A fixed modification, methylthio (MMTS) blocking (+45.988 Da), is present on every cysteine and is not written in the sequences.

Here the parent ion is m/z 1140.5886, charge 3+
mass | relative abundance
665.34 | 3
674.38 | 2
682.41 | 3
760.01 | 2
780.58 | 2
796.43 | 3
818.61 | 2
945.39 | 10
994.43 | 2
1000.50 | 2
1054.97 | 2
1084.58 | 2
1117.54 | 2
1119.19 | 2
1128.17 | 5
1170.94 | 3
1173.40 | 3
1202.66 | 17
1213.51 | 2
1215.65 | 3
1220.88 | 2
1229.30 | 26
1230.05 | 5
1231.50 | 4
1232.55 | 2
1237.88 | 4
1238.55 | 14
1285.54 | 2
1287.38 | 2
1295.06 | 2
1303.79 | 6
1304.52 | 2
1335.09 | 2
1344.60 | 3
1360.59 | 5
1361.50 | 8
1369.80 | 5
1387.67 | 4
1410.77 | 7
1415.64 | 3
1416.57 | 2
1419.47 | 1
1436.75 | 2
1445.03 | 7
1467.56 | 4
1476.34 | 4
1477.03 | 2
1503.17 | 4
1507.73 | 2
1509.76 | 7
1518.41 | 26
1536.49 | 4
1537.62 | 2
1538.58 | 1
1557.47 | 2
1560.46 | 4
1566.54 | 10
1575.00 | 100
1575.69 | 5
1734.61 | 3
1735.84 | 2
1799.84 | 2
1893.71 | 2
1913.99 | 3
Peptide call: AALAAANVNPENVDSVVVGNVLANTAPDSNFLPR
P(correct): 90%
Theoretical neutral mass: 3418.7481 Da
Precursor error: -1.2 ppm
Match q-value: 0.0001
Source protein: 3-ketoacyl-CoA thiolase, mitochondrial (BEMITA_LOCUS1918, A0A9P0A1J3)
Location: 40-73
Species: Bemisia tabaci
Peak labels: 665.34 [b8-NH3], 682.41 [b8], 796.43 [b9], 818.61 [b17++], 945.39 [y8], 1202.66 [b25++], 1213.51 [y11-H2O], 1229.30 [b26-H2O++], 1231.50 [y11], 1232.55 [y11 M+1], 1238.55 [b26++], 1285.54 [y12-NH3], 1361.50 [y26-NH3++], 1369.80 [y26++], 1387.67 [b29++], 1415.64 [y13], 1416.57 [y13 M+1], 1476.34 [y28++], 1518.41 [b31++], 1536.49 [b16], 1537.62 [b16 M+1], 1566.54 [b32-NH3++], 1575.00 [b32++]

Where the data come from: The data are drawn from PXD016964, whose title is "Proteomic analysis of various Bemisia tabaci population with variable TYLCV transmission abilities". The sample was taken from Bemisia tabaci. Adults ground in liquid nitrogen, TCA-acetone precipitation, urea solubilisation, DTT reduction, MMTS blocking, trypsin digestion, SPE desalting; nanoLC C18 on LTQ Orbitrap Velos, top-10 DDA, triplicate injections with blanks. Sample conditions: material: whole adult insects; medium: cotton seedlings. Enzyme: trypsin. Acquired on LTQ Orbitrap Velos. Low-resolution MS/MS; allow 0.5 m/z on fragment masses.